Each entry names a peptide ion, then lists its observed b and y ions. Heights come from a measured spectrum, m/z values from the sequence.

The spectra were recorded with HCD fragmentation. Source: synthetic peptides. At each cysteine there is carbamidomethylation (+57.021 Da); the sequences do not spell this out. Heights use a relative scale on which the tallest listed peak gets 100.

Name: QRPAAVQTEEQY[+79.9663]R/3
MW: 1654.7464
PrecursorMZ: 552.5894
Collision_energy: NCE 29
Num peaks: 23
175.119 6 y1+
262.651 10 b5++
273.607 3 y3++
285.167 9 b2+
312.185 15 b6++
338.129 3 y4++
376.214 20 b7++
402.650 2 y5++
418.149 15 y2+
426.738 9 b8++
453.174 9 y6++
453.257 7 b4+
517.203 4 y7++
524.294 100 b5+
546.207 28 y3+
623.362 90 b6+
675.250 39 y4+
751.421 36 b7+
804.292 33 y5+
852.469 7 b8+
905.340 79 y6+
981.511 3 b9+
1033.399 2 y7+

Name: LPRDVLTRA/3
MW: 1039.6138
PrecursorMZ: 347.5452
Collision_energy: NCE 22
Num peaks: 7
241.640 2 b4++
347.204 9 y3+
415.746 3 y7++
460.288 5 y4+
464.272 100 y8++
482.272 2 b4+
581.341 4 b5+

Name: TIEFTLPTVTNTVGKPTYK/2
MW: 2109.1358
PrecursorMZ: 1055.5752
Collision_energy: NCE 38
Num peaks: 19
147.113 7 y1+
215.139 100 b2+
310.176 22 y2+
344.182 75 b3+
491.250 19 b4+
508.277 94 y4+
592.298 9 b5+
604.338 2 y11++
636.372 19 y5+
693.393 52 y6+
703.388 9 y13++
705.382 2 b6+
792.461 19 y7+
893.509 13 y8+
1007.552 11 y9+
1108.600 22 y10+
1207.668 7 y11+
1308.716 4 y12+
1405.769 58 y13+

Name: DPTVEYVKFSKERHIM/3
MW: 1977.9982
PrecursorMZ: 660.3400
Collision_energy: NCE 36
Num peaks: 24
150.058 18 y1+
213.087 80 b2+
263.142 22 y2+
314.135 100 b3+
400.201 20 y3+
413.203 9 b4+
450.740 7 y7++
524.274 16 y8++
542.246 11 b5+
556.302 27 y4+
588.321 64 y9++
637.856 35 y10++
685.345 27 y5+
705.309 5 b6+
719.387 56 y11++
783.909 95 y12++
813.440 18 y6+
833.443 56 y13++
858.939 2 b14++
883.967 56 y14++
900.472 53 y7+
1047.540 65 y8+
1175.635 31 y9+
1274.704 5 y10+